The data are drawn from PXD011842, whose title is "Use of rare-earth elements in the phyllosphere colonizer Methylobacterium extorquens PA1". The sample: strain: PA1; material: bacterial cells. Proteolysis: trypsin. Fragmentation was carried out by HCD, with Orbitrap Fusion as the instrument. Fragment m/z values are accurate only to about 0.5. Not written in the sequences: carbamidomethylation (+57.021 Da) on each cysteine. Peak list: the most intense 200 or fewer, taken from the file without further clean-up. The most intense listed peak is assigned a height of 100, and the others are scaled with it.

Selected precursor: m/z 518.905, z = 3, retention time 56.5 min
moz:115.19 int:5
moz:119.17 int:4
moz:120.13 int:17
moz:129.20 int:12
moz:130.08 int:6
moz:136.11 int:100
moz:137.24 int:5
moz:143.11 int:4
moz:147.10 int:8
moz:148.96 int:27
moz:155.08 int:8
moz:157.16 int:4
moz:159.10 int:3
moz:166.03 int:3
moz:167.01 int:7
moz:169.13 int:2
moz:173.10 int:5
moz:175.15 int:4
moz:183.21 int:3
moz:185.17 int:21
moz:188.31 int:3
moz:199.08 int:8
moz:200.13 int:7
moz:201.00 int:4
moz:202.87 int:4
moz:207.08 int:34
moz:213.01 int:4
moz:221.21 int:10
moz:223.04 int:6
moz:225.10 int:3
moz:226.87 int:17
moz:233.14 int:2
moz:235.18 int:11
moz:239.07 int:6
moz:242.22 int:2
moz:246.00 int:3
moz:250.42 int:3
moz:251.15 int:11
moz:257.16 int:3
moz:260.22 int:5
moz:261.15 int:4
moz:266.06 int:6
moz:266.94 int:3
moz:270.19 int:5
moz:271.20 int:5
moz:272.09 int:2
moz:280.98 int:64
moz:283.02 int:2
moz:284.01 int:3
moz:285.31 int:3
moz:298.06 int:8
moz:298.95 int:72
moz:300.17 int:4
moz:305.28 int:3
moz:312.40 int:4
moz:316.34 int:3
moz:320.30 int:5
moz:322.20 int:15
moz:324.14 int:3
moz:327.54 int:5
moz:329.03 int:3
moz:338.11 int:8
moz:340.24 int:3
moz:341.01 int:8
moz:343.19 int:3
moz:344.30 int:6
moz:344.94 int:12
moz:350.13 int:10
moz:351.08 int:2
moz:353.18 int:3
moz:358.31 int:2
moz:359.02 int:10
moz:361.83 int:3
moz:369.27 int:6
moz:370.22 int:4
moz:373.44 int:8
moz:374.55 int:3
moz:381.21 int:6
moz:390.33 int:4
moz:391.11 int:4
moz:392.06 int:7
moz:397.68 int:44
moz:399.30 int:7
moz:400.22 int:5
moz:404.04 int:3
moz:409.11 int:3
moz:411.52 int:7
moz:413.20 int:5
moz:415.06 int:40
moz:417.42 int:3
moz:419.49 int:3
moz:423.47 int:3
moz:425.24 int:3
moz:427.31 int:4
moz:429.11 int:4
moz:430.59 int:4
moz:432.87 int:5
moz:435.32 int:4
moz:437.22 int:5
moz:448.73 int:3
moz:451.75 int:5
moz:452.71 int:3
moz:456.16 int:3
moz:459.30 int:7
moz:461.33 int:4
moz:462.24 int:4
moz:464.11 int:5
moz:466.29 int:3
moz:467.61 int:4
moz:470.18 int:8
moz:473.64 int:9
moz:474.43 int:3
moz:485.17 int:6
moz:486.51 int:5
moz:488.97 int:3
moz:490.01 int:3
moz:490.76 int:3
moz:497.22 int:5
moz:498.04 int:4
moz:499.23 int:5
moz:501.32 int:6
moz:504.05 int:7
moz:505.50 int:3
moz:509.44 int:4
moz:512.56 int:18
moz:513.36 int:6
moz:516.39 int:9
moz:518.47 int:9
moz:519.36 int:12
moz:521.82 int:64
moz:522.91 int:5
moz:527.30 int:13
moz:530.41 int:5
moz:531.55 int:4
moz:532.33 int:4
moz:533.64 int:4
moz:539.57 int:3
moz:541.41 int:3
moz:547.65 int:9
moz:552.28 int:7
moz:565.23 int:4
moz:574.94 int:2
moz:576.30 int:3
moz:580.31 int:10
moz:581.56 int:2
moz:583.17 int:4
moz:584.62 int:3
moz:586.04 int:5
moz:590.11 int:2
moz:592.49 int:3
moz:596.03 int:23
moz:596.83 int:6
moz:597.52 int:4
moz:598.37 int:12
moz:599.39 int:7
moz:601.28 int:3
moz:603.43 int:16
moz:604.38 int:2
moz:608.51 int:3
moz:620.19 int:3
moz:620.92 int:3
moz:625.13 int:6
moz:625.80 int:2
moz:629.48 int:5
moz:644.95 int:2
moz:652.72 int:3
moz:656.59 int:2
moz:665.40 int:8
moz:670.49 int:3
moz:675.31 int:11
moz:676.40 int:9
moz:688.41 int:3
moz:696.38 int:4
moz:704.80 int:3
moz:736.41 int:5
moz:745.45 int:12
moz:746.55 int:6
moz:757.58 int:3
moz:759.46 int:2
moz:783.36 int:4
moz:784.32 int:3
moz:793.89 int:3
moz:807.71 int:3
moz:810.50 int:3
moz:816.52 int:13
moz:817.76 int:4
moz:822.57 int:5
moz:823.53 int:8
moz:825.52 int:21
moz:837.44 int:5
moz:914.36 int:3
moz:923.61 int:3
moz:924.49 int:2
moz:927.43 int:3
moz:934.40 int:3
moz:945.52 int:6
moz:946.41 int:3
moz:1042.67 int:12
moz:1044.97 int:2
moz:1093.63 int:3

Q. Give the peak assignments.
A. y4 527.30; y5 +A 598.37; y6 +F 745.45; y6^2 373.44; y7 +A 816.52; y8 +E 945.52; y8^2 473.64; y9 +P 1042.67; y9^2 521.82; y10^2 +Y 603.43; b2 +YA 235.18; b3 +D 350.13; y1-18 129.20; y5-18 580.31; a2 207.08; a3 322.20; y3 or b8-18^2 470.18; imm F 120.13; imm Y 136.11; b3 M+1 351.08; y6 M+1 746.55; y8 M+1 946.41

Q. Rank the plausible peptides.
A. YADYPEAFAGWHK (near certain, 99%)

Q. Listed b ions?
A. b2 and b3.